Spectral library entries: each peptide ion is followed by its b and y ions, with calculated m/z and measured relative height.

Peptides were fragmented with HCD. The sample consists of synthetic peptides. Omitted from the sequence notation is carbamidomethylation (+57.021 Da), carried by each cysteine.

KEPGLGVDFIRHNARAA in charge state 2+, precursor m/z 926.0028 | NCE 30
528.297 13 y_9++
639.332 7 y_6
796.420 10 b_8
797.434 100 y_15++
845.960 7 b_15++
861.955 7 y_16++
881.479 7 b_16++
1055.586 10 y_9
1056.572 3 b_10

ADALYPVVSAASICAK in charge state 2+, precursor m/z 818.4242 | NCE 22
258.108 11 b_3
371.193 23 b_4
378.181 3 y_3
534.256 41 b_5
551.800 14 y_11++
578.297 3 y_5
631.309 1 b_6
633.332 17 y_12++
649.334 3 y_6
720.371 3 y_7
730.377 2 b_7
807.403 10 y_8
829.445 3 b_8
906.471 5 y_9
1005.540 2 y_10
1102.593 100 y_11
1265.656 13 y_12

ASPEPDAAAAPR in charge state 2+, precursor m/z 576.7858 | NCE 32
159.076 3 b_2
175.119 2 y_1
272.172 3 y_2
343.209 4 y_3
384.704 41 y_8++
414.246 8 y_4
485.283 7 y_5
497.751 16 y_10++
541.267 2 y_11++
556.320 17 y_6
671.347 7 y_7
768.400 100 y_8
897.442 6 y_9
994.495 8 y_10

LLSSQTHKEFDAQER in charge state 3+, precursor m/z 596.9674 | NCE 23
227.175 15 b_2
314.207 1 b_3
503.257 3 y_4
511.749 2 y_8++
512.775 2 b_9++
580.278 2 y_9++
586.309 2 b_10++
618.284 2 y_5
630.802 3 y_10++
643.822 3 b_11++
694.831 2 y_11++
738.347 6 y_12++
765.353 2 y_6
781.863 100 y_13++
838.405 14 y_14++
894.395 2 y_7

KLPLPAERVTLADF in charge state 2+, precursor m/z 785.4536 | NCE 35
166.086 18 y_1
242.186 11 b_2
281.113 12 y_2
339.239 2 b_3
352.150 1 y_3
452.323 2 b_4
559.796 10 y_10++
616.338 1 y_11++
664.864 1 y_12++
721.406 1 y_13++
821.452 6 y_7
950.494 9 y_8
1021.531 6 y_9
1118.584 100 y_10
1231.668 8 y_11
1328.721 49 y_12
1441.805 3 y_13

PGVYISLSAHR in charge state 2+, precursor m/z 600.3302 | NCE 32
155.081 73 b_2
175.119 17 y_1
254.150 74 b_3
312.178 4 y_2
383.215 6 y_3
392.227 2 y_7++
417.213 41 b_4
470.247 21 y_4
473.759 4 y_8++
523.293 3 y_9++
530.297 8 b_5
551.804 4 y_10++
583.331 18 y_5
617.329 3 b_6
670.363 100 y_6
783.447 63 y_7
946.510 73 y_8
1025.542 1 b_10
1045.579 10 y_9
1102.600 22 y_10

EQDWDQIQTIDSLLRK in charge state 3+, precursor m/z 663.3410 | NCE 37
147.113 8 y_1
258.108 14 b_2
303.214 13 y_2
308.711 5 y_5++
366.224 6 y_6++
373.135 6 b_3
416.298 17 y_3
422.766 3 y_7++
473.290 7 y_8++
529.382 9 y_4
537.319 6 y_9++
559.215 3 b_4
593.861 8 y_10++
616.414 89 y_5
657.891 4 y_11++
674.242 5 b_5
715.404 25 y_12++
731.441 96 y_6
802.300 5 b_6
808.444 1 y_13++
844.525 49 y_7
865.957 1 y_14++
945.573 100 y_8
1073.631 66 y_9
1186.715 26 y_10
1314.774 5 y_11
1429.801 5 y_12

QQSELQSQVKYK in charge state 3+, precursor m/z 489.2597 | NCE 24
147.113 4 y_1
257.124 4 b_2
310.176 7 y_2
333.203 2 y_5++
376.719 20 y_6++
438.271 6 y_3
440.748 22 y_7++
473.199 4 b_4
497.290 46 y_8++
537.340 11 y_4
561.811 18 y_9++
578.801 2 b_10++
586.283 5 b_5
605.327 100 y_10++
660.333 4 b_11++
665.398 5 y_5
669.357 5 y_11++
752.430 25 y_6
880.489 4 y_7
993.573 2 y_8